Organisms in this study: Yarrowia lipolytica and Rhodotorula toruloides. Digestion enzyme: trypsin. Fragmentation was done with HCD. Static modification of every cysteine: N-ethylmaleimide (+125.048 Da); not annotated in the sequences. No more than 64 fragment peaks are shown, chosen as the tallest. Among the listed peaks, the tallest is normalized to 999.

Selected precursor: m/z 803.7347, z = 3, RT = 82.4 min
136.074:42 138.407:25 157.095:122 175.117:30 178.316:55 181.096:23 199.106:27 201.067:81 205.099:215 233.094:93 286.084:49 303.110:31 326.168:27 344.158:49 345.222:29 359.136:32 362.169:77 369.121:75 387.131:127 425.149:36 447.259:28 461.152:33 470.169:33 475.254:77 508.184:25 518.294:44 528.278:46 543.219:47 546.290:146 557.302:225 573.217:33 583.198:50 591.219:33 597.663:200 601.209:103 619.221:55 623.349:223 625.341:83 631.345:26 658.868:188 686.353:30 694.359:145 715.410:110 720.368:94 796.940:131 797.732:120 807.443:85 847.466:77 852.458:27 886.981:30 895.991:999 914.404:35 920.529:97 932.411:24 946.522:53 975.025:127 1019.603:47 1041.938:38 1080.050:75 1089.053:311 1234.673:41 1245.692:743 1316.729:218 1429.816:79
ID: TMCGTPTYLAPEVILHPDAVR (99%)
Elemental formula: C107H169N27O32S2
Monoisotopic mass: 2408.1868 Da
Backbone bonds with an ion: 16 of 20
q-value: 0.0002
Neutral mass: 2408.182 Da
What each peak is: {"136.074": "immonium Y", "175.117": "y1", "181.096": "int TP-H2O", "199.106": "int TP", "205.099": "a2", "233.094": "b2", "286.084": "int CG", "326.168": "int PEV", "344.158": "int PTY-H2O", "345.222": "y3", "362.169": "int PTY", "369.121": "int CGT-H2O", "387.131": "int CGT", "461.152": "b3", "475.254": "int PTYL", "546.290": "int PTYLA", "557.302": "y5", "601.209": "b5-H2O", "619.221": "b5", "623.349": "y11^2", "658.868": "y12^2", "694.359": "y6", "715.410": "y13^2", "796.940": "y14^2", "797.732": "p-H2O^3", "807.443": "y7", "847.466": "y15^2", "886.981": "y16-H2O^2", "895.991": "y16^2", "920.529": "y8", "946.522": "y17^2", "975.025": "y18^2", "1019.603": "y9", "1080.050": "y19-H2O^2", "1089.053": "y19^2", "1245.692": "y11", "1316.729": "y12", "1429.816": "y13"}